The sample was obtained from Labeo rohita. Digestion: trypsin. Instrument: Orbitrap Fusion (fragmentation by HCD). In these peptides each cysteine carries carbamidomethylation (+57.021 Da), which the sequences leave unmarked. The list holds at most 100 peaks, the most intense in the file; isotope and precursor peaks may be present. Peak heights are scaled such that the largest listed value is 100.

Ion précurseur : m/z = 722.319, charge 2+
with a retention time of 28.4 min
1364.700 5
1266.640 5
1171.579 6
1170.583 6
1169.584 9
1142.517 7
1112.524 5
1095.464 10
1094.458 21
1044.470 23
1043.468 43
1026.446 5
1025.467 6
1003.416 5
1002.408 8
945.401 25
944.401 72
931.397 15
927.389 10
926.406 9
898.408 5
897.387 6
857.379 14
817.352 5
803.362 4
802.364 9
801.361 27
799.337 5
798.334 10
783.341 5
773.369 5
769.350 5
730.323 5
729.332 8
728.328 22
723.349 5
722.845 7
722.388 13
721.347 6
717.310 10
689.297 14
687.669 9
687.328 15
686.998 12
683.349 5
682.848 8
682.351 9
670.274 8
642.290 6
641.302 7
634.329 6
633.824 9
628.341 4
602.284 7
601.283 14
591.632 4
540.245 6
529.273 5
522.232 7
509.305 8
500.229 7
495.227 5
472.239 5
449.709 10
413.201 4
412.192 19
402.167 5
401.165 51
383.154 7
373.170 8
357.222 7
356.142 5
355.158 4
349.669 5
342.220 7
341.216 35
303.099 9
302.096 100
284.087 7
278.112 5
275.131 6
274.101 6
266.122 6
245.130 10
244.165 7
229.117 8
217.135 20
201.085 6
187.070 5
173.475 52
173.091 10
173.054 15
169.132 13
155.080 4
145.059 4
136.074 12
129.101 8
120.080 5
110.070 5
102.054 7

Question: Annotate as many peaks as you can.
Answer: 275.131 (y2), 412.192 (y3), 540.245 (y4), 641.302 (y5), 728.328 (y6), 857.379 (y7), 944.401 (y8), 1043.468 (y9), 522.232 (y9^2), 1142.517 (y10), 173.054 (b2), 302.096 (b3), 401.165 (b4), 500.229 (b5), 926.406 (y8-H2O), 927.389 (y8-NH3), 1025.467 (y9-H2O), 1026.446 (y9-NH3), 284.087 (b3-H2O), 383.154 (b4-H2O), 145.059 (a2), 274.101 (a3), 373.170 (a4), 472.239 (a5), 187.070 (internal GE), 229.117 (internal EV), 266.122 (internal QH), 495.227 (internal TQHQ), 102.054 (E immonium), 110.070 (H immonium), 303.099 (b3 M+1), 402.167 (b4 M+1), 729.332 (y6 M+1), 945.401 (y8 M+1), 1044.470 (y9 M+1)

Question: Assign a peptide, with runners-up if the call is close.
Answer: DGEVVSESTQHQQ
P(correct): 99%

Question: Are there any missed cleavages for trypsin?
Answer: Missed sites: 0.

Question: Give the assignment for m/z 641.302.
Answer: The peak at m/z 641.302 is assigned to y5, which represents the last 5 residues (TQHQQ), charge 1+.

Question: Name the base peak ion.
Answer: At m/z 302.096 the ion is b3, which denotes the first 3 residues (DGE), charge 1+.

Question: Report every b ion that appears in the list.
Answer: b2, b3, b4 and b5.